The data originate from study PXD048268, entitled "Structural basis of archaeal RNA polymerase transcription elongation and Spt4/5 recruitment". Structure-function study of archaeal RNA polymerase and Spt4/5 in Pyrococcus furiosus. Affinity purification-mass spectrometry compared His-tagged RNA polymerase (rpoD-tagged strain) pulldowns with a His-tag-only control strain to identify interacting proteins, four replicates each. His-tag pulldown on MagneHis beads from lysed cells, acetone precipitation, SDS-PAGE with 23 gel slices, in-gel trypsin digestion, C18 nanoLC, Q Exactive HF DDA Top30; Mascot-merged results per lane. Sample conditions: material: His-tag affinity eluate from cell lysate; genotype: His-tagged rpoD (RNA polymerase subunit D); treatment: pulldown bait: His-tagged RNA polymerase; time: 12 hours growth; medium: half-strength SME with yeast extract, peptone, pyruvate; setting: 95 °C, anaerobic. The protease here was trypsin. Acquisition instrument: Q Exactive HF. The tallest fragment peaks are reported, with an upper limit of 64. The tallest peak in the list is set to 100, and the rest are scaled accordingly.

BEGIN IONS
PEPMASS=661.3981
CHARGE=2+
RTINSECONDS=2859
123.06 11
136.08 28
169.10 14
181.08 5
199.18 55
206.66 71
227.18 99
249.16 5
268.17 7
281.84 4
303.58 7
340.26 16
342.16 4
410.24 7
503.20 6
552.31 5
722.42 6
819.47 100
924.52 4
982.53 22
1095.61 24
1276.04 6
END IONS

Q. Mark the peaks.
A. 136.08 = imm Y; 169.10 = PA internal; 199.18 = a_2; 227.18 = b_2; 268.17 = PAV internal; 340.26 = b_3; 410.24 = y_7++; 552.31 = y_4; 722.42 = y_6; 819.47 = y_7; 982.53 = y_8; 1095.61 = y_9

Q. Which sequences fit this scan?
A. LLLYPAVYLTR, 99%

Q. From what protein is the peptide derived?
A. Short-chain dehydrogenase (PFDSM3638_00685, A0A5C0XMJ9), residues 115 to 125.

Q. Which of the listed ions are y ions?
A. y4, y6, y7, y8 and y9.